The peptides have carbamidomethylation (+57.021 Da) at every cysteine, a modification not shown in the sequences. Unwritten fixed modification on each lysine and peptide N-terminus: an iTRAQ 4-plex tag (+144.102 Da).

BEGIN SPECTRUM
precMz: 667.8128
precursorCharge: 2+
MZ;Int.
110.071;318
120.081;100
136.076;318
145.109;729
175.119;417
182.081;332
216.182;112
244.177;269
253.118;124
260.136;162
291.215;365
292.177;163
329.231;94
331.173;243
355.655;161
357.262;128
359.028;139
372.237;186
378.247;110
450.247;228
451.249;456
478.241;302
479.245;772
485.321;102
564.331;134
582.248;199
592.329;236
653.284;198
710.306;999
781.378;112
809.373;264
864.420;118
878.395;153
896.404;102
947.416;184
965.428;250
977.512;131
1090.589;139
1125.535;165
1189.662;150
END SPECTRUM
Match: GYGCAGVSSVAY (99%)
PTMs: only the fixed ones; Calculated mass: 1333.6094 Da; Mass error: +1.2 ppm; Explained intensity: 38%; Backbone bonds with an ion: 7 of 11; From protein: Glutaryl-CoA dehydrogenase, mitochondrial (Gcdh, Q60759); Location: 112-123; Protein's organism: Mus musculus; Observed mass: 1333.611 Da; Termini: one end was not made by the enzyme
Identified fragments: 136.076: imm(Y), 145.109: tag ion, 182.081: y1, 253.118: y2, 582.248: b4, 653.284: b5, 710.306: b6, 781.378: a7, 809.373: b7, 878.395: b8-H2O, 896.404: b8, 965.428: b9-H2O

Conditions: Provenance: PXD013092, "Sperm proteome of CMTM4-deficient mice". This sample is of Mus musculus origin. Recorded for this sample: material: sperm; itraq mix: Cmtm4 knockout and wild type. Protease: trypsin. The mass spectrometer was Q Exactive.